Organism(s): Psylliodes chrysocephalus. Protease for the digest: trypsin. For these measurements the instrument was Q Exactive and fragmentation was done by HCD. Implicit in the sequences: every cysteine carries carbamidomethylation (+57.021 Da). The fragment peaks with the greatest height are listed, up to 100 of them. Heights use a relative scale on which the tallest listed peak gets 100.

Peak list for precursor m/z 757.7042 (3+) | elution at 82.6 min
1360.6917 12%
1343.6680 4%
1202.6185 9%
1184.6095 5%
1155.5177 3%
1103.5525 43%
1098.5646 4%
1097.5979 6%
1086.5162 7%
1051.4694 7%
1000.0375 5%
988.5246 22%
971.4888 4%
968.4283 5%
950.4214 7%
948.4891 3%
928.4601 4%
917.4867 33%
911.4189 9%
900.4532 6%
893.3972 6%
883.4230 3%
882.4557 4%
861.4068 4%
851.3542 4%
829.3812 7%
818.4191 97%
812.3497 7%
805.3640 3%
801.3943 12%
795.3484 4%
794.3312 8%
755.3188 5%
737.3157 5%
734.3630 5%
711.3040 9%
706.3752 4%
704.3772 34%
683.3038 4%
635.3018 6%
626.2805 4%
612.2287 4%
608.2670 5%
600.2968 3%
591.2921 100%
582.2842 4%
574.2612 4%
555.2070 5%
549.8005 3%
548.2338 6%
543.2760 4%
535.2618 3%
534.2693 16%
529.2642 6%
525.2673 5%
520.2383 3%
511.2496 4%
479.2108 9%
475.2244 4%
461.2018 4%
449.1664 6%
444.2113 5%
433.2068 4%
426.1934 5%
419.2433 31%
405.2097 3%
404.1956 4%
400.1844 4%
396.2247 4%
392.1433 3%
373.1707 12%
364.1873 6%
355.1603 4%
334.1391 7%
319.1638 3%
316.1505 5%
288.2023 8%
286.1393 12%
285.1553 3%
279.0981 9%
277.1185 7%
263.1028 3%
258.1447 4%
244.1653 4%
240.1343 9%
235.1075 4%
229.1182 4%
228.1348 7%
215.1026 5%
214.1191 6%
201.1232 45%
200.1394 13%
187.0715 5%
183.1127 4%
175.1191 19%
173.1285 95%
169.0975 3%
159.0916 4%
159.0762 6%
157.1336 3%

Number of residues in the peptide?
21 amino acid residues.

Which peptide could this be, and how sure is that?
SIYDFEGVGTVDAVNLGDMLR (confidence 0.99)

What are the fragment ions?
159.0762 int GT; 173.1285 a(2); 175.1191 y(1); 183.1127 b(2)-H2O; 187.0715 int EG; 200.1394 int NL-CO; 201.1232 b(2); 214.1191 int VN; 215.1026 int VD; 228.1348 int NL; 235.1075 int DF-CO; 240.1343 int VGT-H2O; 258.1447 int VGT; 263.1028 int DF; 277.1185 int FE; 279.0981 int YD; 285.1553 int AVN; 286.1393 int EGV; 288.2023 y(2); 316.1505 int TVD; 334.1391 int FEG; 364.1873 b(3); 373.1707 int GTVD; 392.1433 int DFE; 400.1844 int DAVN; 419.2433 y(3); 433.2068 int FEGV; 449.1664 int DFEG; 461.2018 b(4)-H2O; 479.2108 b(4); 534.2693 y(4); 543.2760 y(10)-H2O++; 555.2070 int YDFE; 574.2612 y(5)-NH3; 591.2921 y(5); 608.2670 b(5)-H2O; 626.2805 b(5); 704.3772 y(6); 737.3157 b(6)-H2O; 755.3188 b(6); 794.3312 b(7)-H2O; 801.3943 y(7)-NH3; 812.3497 b(7); 818.4191 y(7); 883.4230 a(8); 893.3972 b(8)-H2O; 900.4532 y(8)-NH3; 911.4189 b(8); 917.4867 y(8); 950.4214 b(9)-H2O; 968.4283 b(9); 971.4888 y(9)-NH3; 988.5246 y(9); 1051.4694 b(10)-H2O; 1086.5162 y(10)-NH3; 1103.5525 y(10); 1184.6095 y(11)-H2O; 1202.6185 y(11); 1343.6680 y(13)-NH3; 1360.6917 y(13)

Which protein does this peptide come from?
Myosin light chain alkali (PSYICH_LOCUS12988, A0A9P0GK47), residues 17 to 37.

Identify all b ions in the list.
b2, b3, b4, b5, b6, b7, b8 and b9.

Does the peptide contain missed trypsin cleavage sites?
None were missed.